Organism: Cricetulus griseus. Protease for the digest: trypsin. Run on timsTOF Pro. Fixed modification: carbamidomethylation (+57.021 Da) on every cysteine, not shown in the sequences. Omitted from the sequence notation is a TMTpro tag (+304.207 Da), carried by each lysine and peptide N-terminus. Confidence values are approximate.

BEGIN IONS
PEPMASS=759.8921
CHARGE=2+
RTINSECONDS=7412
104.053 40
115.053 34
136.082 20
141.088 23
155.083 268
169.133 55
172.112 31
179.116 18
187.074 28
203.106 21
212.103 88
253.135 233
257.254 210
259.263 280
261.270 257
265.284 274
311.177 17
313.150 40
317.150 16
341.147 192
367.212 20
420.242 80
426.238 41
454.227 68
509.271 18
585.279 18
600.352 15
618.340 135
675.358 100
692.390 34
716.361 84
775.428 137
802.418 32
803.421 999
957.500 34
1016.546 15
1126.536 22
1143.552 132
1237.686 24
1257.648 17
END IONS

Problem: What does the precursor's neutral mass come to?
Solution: Take the m/z, subtract 1.00728, multiply what remains by 2, and you get 1517.770 Da.

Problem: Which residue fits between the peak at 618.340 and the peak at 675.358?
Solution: Peak-to-peak difference 57.018; matches glycine (G), residue mass 57.021.

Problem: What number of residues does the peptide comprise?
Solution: It contains 12 residues.

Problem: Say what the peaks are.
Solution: y7 (716.361), b1 (420.242), b3 (618.340), b4 (675.358), b5 (803.421), b7 (957.500), b9 (1143.552), b9-NH3 (1126.536), a5 (775.428), int PGG (212.103), int PGGE (341.147), int PGGEL (454.227), imm. M (104.053)

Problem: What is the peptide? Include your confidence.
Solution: DPTGQPGGELML - 0.99